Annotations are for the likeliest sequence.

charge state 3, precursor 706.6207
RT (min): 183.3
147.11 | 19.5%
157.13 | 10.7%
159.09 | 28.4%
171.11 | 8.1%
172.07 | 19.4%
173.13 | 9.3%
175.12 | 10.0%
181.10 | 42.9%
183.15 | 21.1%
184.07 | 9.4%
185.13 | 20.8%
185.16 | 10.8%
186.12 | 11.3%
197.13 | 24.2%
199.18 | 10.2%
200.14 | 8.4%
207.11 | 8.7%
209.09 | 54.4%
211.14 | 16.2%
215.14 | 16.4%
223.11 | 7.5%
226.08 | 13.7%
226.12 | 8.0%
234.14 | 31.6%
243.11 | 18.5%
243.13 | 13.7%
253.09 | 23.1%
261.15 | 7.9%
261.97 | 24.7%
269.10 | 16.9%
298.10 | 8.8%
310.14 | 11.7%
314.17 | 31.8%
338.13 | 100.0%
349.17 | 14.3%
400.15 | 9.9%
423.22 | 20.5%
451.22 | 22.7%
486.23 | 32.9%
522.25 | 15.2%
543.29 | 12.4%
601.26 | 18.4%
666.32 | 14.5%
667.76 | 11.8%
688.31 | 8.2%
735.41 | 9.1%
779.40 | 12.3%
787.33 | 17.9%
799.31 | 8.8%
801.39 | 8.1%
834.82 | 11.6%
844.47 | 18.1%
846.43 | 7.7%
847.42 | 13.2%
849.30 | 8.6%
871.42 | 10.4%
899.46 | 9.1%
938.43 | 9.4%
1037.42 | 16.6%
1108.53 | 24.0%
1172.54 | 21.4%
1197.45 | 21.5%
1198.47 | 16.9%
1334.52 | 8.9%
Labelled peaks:
y1: 147.11
y2: 234.14
y3: 349.17
y4: 486.23
y5: 601.26
y6: 787.33
y8: 1037.42
y9: 1197.45
y10: 1334.52
y10++: 667.76
b2: 209.09
b3: 338.13
b4: 451.22
b5: 522.25
a2: 181.10
a3: 310.14
a4: 423.22
LA-CO internal: 157.13
LA internal: 185.13
EL-CO internal: 215.14
EL internal: 243.13
DH internal: 253.09
MH internal: 269.10
HC[+57.0215] internal: 298.10
ELA internal: 314.17
MMH internal: 400.15
imm(W): 159.09
Possible peptides:
- [-17.0265]-QPELAMMHC[+57.0215]SYWDHDSK 99%
Elemental formula: C91H128N24O29S3; Monoisotopic mass: 2116.8441 Da; Error: -1.8 ppm; Matched intensity: 58%; Protein match: Forkhead box protein L2 (FOXL2, P58012); Location: 350-366; Order taken from the database: Q1-P2, S10-Y11

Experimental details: Sample origin: Homo sapiens. For digestion, trypsin was used. Peptide fragmentation: HCD.